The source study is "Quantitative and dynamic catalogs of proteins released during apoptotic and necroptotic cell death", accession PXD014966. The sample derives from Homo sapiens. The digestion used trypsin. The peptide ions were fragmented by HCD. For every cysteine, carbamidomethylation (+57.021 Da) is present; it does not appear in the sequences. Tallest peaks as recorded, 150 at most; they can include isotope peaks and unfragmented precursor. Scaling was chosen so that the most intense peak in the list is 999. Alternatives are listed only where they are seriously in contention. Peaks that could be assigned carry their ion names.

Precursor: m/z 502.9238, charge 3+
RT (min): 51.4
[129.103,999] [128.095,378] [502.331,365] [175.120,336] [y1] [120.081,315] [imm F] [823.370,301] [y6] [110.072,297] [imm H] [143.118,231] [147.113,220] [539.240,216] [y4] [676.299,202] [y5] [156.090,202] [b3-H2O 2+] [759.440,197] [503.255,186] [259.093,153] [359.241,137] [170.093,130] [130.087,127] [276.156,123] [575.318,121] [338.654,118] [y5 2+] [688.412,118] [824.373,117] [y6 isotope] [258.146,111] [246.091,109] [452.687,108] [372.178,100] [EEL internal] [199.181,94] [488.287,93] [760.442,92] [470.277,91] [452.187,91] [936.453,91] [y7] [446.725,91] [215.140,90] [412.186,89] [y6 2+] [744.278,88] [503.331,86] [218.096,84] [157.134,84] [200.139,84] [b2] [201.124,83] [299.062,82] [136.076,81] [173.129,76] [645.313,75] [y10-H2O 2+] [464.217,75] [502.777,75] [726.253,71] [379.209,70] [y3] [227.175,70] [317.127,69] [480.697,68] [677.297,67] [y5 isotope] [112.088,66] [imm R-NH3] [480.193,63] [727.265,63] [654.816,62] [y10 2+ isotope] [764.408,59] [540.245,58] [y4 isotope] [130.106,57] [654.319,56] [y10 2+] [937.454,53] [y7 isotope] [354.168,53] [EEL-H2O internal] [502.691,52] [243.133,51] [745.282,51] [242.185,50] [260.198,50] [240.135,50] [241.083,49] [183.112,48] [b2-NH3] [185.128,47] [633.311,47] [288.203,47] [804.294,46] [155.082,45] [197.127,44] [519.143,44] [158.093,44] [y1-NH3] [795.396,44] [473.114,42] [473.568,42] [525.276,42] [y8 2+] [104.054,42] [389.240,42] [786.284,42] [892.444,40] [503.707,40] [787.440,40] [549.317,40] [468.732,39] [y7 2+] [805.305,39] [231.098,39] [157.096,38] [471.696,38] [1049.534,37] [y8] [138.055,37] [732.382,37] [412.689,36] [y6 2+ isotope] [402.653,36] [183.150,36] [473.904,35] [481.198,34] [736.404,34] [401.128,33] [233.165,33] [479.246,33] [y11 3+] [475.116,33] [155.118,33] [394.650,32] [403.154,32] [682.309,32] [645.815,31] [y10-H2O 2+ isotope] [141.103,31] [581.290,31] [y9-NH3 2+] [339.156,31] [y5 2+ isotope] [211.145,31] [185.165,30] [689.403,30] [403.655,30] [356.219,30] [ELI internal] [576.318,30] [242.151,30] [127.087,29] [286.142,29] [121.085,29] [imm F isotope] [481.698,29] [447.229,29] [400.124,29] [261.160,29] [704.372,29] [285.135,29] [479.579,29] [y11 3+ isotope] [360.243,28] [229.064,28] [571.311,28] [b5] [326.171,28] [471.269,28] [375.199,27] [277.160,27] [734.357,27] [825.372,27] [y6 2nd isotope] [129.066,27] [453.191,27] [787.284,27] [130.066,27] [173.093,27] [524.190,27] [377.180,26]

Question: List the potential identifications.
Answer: AKEELIFHCGFR (0.99)
Apparently also in the isolation window: NMALSIAER, charge 2, m/z 502.76; its peaks: 246.091 [b2] | 317.127 [b3] | 375.199 [y3] | 488.287 [y4] | 575.318 [y5] | 759.440 [y7]